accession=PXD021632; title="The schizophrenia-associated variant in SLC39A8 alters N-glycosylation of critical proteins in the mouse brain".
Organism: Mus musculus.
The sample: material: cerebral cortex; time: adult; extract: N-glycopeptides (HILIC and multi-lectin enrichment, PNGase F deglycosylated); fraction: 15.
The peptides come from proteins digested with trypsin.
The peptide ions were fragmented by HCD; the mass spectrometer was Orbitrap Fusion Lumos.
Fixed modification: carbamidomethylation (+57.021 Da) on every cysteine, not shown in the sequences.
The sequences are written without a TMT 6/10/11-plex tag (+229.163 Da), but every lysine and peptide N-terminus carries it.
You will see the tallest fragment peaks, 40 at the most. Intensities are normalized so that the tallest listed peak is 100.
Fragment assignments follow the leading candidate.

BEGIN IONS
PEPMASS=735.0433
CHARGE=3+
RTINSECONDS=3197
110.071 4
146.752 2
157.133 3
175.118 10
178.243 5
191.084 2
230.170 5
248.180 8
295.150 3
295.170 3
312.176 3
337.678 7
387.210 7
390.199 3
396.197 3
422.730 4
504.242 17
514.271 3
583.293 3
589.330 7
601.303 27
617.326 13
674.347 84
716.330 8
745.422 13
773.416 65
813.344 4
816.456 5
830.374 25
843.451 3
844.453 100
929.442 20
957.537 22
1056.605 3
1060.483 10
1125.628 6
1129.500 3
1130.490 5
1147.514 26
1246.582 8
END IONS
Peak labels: 175.118: y1, 312.176: y2, 514.271: y4, 601.303: y5, 716.330: y6, 830.374: y7, 929.442: y8, 1060.483: y9, 1147.514: y10, 1246.582: y11, 390.199: b1, 504.242: b2, 617.326: b3, 674.347: b4, 773.416: b5, 844.453: b6, 957.537: b7, 1056.605: b8, 295.150: y2-NH3, 396.197: y3-NH3, 583.293: y5-H2O, 813.344: y7-NH3, 1129.500: y10-H2O, 1130.490: y10-NH3, 1125.628: b9-H2O, 589.330: a3, 745.422: a5, 816.456: a6, 110.071: imm. H, 230.170: whole tag
ID: CNLGVAIVSMVNN(+0.98)STTHR (confidence 99%)
Modifications: deamidation on N13; Mass error: -0.3 ppm; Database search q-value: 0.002; Organism: Mus musculus